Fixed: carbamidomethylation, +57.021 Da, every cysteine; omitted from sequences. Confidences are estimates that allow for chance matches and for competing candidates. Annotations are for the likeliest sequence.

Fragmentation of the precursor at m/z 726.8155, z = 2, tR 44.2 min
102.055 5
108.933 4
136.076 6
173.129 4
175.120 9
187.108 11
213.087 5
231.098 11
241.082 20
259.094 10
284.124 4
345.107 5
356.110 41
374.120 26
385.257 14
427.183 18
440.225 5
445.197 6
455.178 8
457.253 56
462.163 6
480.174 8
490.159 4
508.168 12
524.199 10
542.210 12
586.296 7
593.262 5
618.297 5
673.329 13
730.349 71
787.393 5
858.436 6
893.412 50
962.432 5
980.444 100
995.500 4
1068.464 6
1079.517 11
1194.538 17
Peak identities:
m/z 102.055: a1
m/z 136.076: imm(Y)
m/z 175.120: y1
m/z 187.108: int VS
m/z 231.098: a2
m/z 241.082: b2-H2O
m/z 259.094: b2
m/z 284.124: int EPG
m/z 356.110: b3-H2O
m/z 374.120: b3
m/z 440.225: y4-NH3
m/z 455.178: b4-H2O
m/z 457.253: y4
m/z 542.210: b5-H2O
m/z 586.296: y5
m/z 673.329: y6
m/z 730.349: y7
m/z 893.412: y8
m/z 962.432: y9-H2O
m/z 980.444: y9
m/z 1079.517: y10
m/z 1194.538: y11
Ranked matches:
- EEDVSYGSEPGQR, 99%
PTMs: none
Calculated monoisotopic mass: 1451.6165 Da
Error: -0.0 ppm
Share of listed intensity explained: 80%
Backbone bonds with an ion: 9 of 12
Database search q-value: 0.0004
Likely interfering peptide: TVQEHAGETDPIR, 2+, precursor 726.86. Ions: y3 385.257, y7 787.393, y8 858.436, b10 1068.464

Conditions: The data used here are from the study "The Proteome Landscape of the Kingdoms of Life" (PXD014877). Proteins were digested with trypsin. Instrument = Q Exactive; fragmentation = HCD.